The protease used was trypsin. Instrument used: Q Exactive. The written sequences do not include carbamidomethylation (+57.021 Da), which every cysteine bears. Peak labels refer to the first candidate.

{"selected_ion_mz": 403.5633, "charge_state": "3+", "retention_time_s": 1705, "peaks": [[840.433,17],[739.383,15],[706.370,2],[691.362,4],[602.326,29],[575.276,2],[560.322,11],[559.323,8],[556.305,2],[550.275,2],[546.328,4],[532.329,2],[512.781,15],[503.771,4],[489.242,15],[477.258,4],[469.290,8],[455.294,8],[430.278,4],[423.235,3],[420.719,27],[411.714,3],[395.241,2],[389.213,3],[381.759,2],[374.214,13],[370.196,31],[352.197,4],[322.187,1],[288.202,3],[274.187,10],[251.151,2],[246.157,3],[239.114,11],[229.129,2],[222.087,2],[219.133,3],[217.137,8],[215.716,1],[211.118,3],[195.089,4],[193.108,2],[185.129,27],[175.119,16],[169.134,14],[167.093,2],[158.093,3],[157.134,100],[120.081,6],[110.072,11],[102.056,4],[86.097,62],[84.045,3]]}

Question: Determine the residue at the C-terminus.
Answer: Arginine [R].

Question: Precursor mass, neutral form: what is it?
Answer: Evaluating 3 × (m/z − 1.00728) gives 1207.668 Da.

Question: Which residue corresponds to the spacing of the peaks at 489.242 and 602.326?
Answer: The gap amounts to 113.084; the matching residue is leucine or isoleucine (L/I) at residue mass 113.084.

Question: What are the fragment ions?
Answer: y1 +R = 175.119; y2 +A = 246.157; y3 +Q = 374.214; y4 +D = 489.242; y5 +L = 602.326; y6 +H = 739.383; y6^2 = 370.196; y7 +T = 840.433; y7^2 = 420.719; y8^2 +I = 477.258; y9^2 +A = 512.781; b2 +AI = 185.129; y1-NH3 = 158.093; y2-NH3 = 229.129; y7-H2O^2 = 411.714; y9-H2O^2 = 503.771; y10-H2O^2 = 560.322; a2 = 157.134; int(TH-CO) = 211.118; int(TH) = 239.114; int(HL) = 251.151; int(ITH) = 352.197; int(AITH) = 423.235; Imm-Q-NH3 = 84.045; Imm-L/I = 86.097; Imm-H = 110.072

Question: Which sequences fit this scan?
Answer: AIAITHLDQAR, almost certain

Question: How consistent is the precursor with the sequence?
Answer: Theory gives m/z 403.5630; the error is then +0.6 ppm.